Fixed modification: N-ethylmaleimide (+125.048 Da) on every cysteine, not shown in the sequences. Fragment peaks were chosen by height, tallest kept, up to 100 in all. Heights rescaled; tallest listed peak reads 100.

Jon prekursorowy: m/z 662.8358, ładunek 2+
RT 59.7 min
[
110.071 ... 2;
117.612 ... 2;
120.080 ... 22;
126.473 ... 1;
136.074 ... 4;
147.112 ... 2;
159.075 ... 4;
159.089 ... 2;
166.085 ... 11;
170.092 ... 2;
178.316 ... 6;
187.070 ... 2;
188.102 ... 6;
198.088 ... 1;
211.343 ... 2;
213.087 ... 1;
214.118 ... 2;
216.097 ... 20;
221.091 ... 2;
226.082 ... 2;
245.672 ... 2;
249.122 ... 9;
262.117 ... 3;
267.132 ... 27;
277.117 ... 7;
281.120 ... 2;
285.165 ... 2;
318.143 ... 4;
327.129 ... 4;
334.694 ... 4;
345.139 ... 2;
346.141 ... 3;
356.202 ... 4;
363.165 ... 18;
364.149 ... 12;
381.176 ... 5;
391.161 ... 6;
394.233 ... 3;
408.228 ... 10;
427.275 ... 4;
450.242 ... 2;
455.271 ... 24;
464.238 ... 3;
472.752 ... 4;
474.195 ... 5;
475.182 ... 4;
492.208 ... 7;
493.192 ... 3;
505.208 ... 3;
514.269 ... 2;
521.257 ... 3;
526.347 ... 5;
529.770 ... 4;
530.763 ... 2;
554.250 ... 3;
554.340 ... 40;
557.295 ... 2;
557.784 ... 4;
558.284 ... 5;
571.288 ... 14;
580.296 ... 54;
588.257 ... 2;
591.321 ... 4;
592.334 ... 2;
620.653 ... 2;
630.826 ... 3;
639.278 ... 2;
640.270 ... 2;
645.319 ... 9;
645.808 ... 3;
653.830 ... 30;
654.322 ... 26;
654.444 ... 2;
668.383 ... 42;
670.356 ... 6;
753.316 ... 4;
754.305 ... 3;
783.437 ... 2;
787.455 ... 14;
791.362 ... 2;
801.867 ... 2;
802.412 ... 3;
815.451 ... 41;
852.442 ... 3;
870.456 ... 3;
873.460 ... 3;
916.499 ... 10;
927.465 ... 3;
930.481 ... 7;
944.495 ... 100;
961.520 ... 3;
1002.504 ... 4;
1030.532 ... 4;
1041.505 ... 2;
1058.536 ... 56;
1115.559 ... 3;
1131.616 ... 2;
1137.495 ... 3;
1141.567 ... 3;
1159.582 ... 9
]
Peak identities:
F immonium	120.080
y1	166.085
internal NT-CO	188.102
internal NT-H2O	198.088
internal VN	214.118
internal NT	216.097
y2-H2O	249.122
internal NF	262.117
y2	267.132
internal FE	277.117
b2	285.165
internal ENT-H2O	327.129
b6++	334.694
internal ENT	345.139
b3	356.202
y3-H2O	363.165
y3-NH3	364.149
y3	381.176
internal NFE	391.161
b7++	408.228
a4	427.275
b4	455.271
b8-NH3++	464.238
b8++	472.752
y4-H2O	492.208
y4-NH3	493.192
b9-NH3++	521.257
a5	526.347
b9++	529.770
b5	554.340
b10-H2O++	571.288
b10++	580.296
y5-H2O	639.278
p-H2O++	653.830
p-NH3++	654.322
b6	668.383
y6-H2O	753.316
y6-NH3	754.305
a7	787.455
b7	815.451
a8	916.499
b8-NH3	927.465
b8	944.495
b9-NH3	1041.505
b9	1058.536
b10-H2O	1141.567
b10	1159.582
Best match: RQAVVNFENTF
Confidence in the match: near certain, 99%
Modifications: none; Theoretical neutral mass: 1323.6571 Da; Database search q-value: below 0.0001; Precursor neutral mass: 1323.657 Da; Residues the ladder does not order: R1-Q2

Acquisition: The study's record names Yarrowia lipolytica and Rhodotorula toruloides. The sample: strain: IFO0880; material: cells; method: label-free data-dependent acquisition, Orbitrap Fusion Lumos. Digest: trypsin. The data were collected using HCD fragmentation.